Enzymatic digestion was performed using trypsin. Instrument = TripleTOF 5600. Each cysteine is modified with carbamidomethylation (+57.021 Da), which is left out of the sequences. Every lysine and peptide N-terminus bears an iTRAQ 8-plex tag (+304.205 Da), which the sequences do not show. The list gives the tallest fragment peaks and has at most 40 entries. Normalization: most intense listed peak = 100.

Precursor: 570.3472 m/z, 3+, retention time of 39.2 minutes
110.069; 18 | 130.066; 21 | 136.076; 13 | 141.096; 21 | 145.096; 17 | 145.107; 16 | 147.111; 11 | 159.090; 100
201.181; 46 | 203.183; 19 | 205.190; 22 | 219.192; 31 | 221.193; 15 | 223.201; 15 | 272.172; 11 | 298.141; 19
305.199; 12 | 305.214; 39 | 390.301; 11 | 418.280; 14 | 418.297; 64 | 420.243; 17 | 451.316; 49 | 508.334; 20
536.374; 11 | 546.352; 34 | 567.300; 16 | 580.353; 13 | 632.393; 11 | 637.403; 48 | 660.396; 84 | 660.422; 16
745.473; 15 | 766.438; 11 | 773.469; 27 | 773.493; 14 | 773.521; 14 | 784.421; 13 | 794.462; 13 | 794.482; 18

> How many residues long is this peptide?
A total of 8 residues.

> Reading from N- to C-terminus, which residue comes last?
Residue: lysine (K).

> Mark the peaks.
| m/z | ion |
|---|---|
| 451.316 | y(1) +K |
| 637.403 | y(2) +W |
| 418.297 | b(1) +I |
| 546.352 | b(2) +Q |
| 660.396 | b(3) +N |
| 773.493 | b(4) +I |
| 390.301 | a(1) |
| 632.393 | a(3) |
| 159.090 | immonium W |
| 305.214 | cleaved tag |

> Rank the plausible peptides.
IQNIWLWK
Conf.: confident, 99%

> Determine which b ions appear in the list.
b1, b2, b3 and b4.